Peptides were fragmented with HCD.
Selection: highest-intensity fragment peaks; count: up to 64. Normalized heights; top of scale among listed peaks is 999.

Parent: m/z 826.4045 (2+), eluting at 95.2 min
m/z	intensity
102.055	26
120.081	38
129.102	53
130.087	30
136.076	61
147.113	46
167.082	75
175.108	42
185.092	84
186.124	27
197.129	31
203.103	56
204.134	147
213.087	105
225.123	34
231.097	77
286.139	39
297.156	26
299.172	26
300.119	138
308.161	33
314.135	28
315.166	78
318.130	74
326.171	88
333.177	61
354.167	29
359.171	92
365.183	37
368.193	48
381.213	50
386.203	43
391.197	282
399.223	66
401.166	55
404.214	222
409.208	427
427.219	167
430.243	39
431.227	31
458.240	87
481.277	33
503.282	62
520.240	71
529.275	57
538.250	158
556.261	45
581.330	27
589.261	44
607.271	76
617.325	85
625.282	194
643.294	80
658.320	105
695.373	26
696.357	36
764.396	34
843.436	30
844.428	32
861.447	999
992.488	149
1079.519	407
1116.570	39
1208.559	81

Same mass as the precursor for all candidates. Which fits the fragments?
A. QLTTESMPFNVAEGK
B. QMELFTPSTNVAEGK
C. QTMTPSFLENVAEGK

A
Matched b and y ion counts: 12 for A, 6 for B and 6 for C.

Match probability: 99%
Fragment ions: 147.11 is y1+, 204.13 is y2+, 333.18 is y3+, 404.21 is y4+, 503.28 is y5+, 617.33 is y6+, 764.40 is y7+, 861.45 is y8+, 431.23 is y8++, 992.49 is y9+, 1079.52 is y10+, 1208.56 is y11+, 129.10 is y1-H2O+, 130.09 is y1-NH3+, 186.12 is y2-H2O+, 315.17 is y3-H2O+, 386.20 is y4-H2O+, 843.44 is y8-H2O+, 844.43 is y8-NH3+, 225.12 is b2-NH3+, 326.17 is b3-NH3+, 427.22 is b4-NH3+, 556.26 is b5-NH3+, 643.29 is b6-NH3+, 175.11 is int(TT-CO), 185.09 is int(TT-H2O), 203.10 is int(TT), 213.09 is int(TE-H2O), 231.10 is int(TE), 300.12 is int(TES-H2O), 318.13 is int(TES), 359.17 is int(PFN), 458.24 is int(PFNV), 529.28 is int(PFNVA), 658.32 is int(PFNVAE), 102.06 is imm E, 120.08 is imm F